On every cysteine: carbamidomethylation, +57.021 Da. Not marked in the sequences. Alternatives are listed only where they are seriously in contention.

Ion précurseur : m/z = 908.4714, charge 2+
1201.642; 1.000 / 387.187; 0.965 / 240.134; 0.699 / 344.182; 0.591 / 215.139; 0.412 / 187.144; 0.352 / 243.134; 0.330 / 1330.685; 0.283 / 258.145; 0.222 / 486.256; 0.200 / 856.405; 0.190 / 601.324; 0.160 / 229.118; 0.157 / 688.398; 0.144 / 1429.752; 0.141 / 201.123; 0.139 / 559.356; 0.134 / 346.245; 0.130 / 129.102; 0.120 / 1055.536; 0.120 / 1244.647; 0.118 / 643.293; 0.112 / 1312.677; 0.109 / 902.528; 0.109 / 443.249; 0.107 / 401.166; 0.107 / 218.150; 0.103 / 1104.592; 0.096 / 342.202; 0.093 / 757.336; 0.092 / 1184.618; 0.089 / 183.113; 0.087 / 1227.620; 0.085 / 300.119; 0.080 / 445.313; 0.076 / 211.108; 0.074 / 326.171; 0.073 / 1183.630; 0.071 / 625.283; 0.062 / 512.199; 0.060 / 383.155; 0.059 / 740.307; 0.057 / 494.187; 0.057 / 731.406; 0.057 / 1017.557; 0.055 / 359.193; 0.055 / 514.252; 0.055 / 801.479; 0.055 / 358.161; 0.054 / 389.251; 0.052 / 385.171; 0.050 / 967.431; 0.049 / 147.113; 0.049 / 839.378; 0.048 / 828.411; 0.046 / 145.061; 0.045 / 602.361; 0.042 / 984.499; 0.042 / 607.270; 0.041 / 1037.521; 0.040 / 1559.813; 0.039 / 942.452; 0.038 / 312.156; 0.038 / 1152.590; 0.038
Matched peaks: y1-H2O+ = 129.102 | b1+ = 145.061 | y1+ = 147.113 | internal TI-CO = 187.144 | y2-NH3+ = 201.123 | internal EV-H2O = 211.108 | internal TI = 215.139 | y2+ = 218.150 | internal EV = 229.118 | b2-H2O+ = 240.134 | internal LE = 243.134 | b2+ = 258.145 | internal PSD = 300.119 | internal VEP = 326.171 | internal LEV = 342.202 | internal TIE = 344.182 | y3+ = 346.245 | internal EVE = 358.161 | a3+ = 359.193 | b3+ = 387.187 | internal PSDT = 401.166 | y4+ = 445.313 | b4+ = 486.256 | internal PSDTI = 514.252 | y5+ = 559.356 | y11++ = 601.324 | internal PSDTIE = 643.293 | y6+ = 688.398 | y7+ = 801.479 | y8+ = 902.528 | y9+ = 1017.557 | y10+ = 1104.592 | y11-H2O+ = 1183.630 | y11-NH3+ = 1184.618 | y11+ = 1201.642 | y12-H2O+ = 1312.677 | y12+ = 1330.685 | y13+ = 1429.752
Call: (+43.01)-TLEVEPSDTIENVKAK [0.99]
Mods: carbamylation on the N-terminus
Elemental formula: C77H130N20O30
Theoretical neutral mass: 1814.9262 Da
Bond coverage: 15 of 15
Residues whose order the peaks leave open: none

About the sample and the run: Organism: Homo sapiens. Sample details: clinical group: histologically normal; time: adult; material: natural killer cells; extract: basic reversed-phase peptide fractionation; method: basic reversed-phase fractionation, LTQ Orbitrap Elite; fraction: 17. These are HCD spectra.